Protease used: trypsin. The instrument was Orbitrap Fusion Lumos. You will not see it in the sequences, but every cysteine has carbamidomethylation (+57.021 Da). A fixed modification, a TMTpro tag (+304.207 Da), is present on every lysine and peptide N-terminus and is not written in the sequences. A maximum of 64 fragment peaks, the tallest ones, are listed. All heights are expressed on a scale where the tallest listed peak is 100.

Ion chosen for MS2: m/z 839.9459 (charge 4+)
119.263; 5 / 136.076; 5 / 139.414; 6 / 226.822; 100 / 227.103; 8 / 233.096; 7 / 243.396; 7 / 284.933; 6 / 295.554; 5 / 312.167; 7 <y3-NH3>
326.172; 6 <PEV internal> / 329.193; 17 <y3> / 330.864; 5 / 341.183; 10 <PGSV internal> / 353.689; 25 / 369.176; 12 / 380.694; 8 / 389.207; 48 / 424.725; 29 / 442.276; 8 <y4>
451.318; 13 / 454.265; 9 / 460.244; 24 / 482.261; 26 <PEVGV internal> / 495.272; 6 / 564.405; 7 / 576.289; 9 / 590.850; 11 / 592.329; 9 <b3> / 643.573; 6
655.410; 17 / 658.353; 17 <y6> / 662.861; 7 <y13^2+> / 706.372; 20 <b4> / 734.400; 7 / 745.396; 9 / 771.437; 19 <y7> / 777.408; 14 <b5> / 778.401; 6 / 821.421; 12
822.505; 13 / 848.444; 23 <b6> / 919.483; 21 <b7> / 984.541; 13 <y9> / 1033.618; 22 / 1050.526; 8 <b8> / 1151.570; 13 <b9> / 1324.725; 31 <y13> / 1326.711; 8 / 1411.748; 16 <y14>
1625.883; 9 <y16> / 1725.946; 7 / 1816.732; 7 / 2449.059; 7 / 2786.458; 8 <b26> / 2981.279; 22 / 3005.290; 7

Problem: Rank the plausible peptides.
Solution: SAENAAAMTPEVGVVTLSPGSVNVLSELPGR, probability 99%